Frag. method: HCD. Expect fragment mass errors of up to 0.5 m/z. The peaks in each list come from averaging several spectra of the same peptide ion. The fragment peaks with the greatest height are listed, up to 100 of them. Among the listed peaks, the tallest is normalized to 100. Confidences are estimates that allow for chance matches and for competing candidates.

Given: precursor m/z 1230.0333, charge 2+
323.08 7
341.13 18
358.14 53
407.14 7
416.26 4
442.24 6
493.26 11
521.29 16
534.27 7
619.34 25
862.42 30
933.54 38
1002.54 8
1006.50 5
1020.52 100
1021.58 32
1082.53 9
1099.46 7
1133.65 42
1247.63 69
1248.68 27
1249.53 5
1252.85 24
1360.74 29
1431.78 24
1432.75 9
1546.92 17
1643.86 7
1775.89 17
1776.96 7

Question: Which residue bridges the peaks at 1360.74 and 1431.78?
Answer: Observed difference: 71.04. Matching residue: alanine (A). Residue mass: 71.04.

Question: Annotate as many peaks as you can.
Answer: {"b3-NH3": 341.13, "b3": 358.14, "a4": 493.26, "b4": 521.29, "y5": 619.34, "y7": 862.42, "y8": 933.54, "y9-H2O": 1002.54, "y9": 1020.52, "y9 iso1": 1021.58, "b9-NH3": 1082.53, "b9": 1099.46, "y10": 1133.65, "y11": 1247.63, "y11 iso1": 1248.68, "y12": 1360.74, "y13": 1431.78, "y13 iso1": 1432.75, "y14": 1546.92, "y15-NH3": 1643.86, "y16": 1775.89, "y16 iso1": 1776.96}

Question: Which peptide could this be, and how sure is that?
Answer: NQDYYDNDALNLSANEDVETR
Reliability: 0.99
Not ruled out: none